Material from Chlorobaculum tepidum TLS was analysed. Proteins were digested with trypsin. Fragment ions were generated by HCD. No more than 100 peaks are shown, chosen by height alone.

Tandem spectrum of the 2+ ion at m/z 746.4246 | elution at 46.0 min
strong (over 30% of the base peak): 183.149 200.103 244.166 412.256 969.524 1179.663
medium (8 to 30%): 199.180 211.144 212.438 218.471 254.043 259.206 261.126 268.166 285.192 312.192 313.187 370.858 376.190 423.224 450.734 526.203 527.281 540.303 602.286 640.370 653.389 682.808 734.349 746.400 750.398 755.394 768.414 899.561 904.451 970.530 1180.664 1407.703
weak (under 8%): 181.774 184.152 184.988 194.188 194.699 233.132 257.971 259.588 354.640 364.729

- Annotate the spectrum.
  244.166: y2 | 412.256: y4 | 527.281: y5 | 640.370: y6 | 755.394: y7 | 969.524: y9 | 1179.663: y11 | 200.103: b3 | 313.187: b4 | 285.192: a4 | 183.149: int. IP-CO | 211.144: int. IP | 312.192: int. PIT | 540.303: int. PITID | 653.389: int. PITIDL | 184.152: int. IP-CO isotope | 970.530: y9 isotope | 1180.664: y11 isotope

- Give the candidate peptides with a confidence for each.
  - AGAIPITIDLDPAPK, confident, 99%

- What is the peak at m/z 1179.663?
  m/z 1179.663 is labelled y11, which refers to the last 11 residues (PITIDLDPAPK), charge 1+.

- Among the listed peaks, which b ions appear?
  b3 and b4.

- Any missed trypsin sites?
  Zero missed sites.

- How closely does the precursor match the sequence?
  By calculation the m/z is 746.4245, which means an error of +0.1 ppm.